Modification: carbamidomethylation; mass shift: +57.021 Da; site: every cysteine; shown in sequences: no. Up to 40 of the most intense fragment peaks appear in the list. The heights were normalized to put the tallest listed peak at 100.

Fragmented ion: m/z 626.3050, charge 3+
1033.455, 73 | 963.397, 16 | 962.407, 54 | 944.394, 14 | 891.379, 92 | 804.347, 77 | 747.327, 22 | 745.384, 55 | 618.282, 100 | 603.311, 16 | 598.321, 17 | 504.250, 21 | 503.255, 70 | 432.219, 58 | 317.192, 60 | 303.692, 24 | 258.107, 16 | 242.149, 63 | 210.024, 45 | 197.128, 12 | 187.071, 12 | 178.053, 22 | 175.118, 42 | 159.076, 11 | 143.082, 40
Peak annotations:
y1	175.118
y3	317.192
y4	432.219
y5	503.255
y6	618.282
y7	747.327
y8	804.347
y9	891.379
y10	962.407
y11	1033.455
b2	143.082
b3	242.149
b6	598.321
b7	745.384
y10-H2O	944.394
int AS	159.076
int GE	187.071
int EQ	258.107
Peptide call: AAVVEQFVAASGEDADAAR
P(correct): 0.99
Not ruled out: n/a
Modified residues: none
Molecular formula: C79H125N23O30
Bonds covered: 14 of 18
Protein: DUF1841 family protein (RAM_00900, A0A9R0NQC0)
Taxon: Amycolatopsis mediterranei

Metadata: Origin (species): Amycolatopsis mediterranei S699. Experimental condition: material: cells. The enzyme used for digestion was trypsin. Measured on Q Exactive.